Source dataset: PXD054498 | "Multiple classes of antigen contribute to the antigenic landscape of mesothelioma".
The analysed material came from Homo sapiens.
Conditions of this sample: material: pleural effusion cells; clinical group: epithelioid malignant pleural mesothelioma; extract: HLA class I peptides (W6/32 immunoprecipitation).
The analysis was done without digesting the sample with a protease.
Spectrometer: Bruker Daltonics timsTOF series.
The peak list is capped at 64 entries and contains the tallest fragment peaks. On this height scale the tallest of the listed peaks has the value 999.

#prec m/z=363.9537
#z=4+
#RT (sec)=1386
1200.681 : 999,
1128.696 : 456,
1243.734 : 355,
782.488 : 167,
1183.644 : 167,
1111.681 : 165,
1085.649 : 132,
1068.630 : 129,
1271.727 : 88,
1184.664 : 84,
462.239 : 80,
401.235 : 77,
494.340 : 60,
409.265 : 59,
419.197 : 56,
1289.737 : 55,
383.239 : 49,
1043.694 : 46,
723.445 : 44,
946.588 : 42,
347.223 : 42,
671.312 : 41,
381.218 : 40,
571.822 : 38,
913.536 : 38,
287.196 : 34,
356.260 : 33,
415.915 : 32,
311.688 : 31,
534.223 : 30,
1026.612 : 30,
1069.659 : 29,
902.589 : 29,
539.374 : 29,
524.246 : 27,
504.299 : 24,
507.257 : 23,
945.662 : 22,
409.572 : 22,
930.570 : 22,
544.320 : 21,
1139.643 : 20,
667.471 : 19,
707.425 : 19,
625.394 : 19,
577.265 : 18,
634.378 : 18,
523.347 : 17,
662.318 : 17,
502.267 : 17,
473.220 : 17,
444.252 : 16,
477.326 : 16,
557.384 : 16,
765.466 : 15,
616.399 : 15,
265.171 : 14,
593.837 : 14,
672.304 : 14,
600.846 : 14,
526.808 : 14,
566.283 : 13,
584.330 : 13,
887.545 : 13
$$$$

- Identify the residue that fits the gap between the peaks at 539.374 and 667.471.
  Delta = 128.097; match: lysine (K) (residue mass 128.095).

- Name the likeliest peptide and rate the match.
  RLRLKDFRDAY
Posterior probability: 99%

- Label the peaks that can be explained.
  383.239: b6-NH3 2+, 409.265: b3-NH3, 419.197: DFR internal, 524.246: y4, 534.223: DFRD internal, 539.374: b4, 600.846: b9 2+, 667.471: b5, 671.312: y5, 672.304: y5 M+1, 765.466: b6-NH3, 782.488: b6, 1068.630: b8-NH3, 1085.649: b8, 1183.644: y9, 1184.664: y9 M+1, 1200.681: b9, 1243.734: a10, 1271.727: b10

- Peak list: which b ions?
  b4, b5, b6, b8, b9 and b10.

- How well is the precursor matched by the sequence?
  The mass error is -9.6 ppm, as the calculated m/z is 363.9572.

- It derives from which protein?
  H(+)/Cl(-) exchange transporter 7 (CLCN7, P51798), residues 705 to 715.

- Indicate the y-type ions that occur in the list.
  y4, y5 and y9.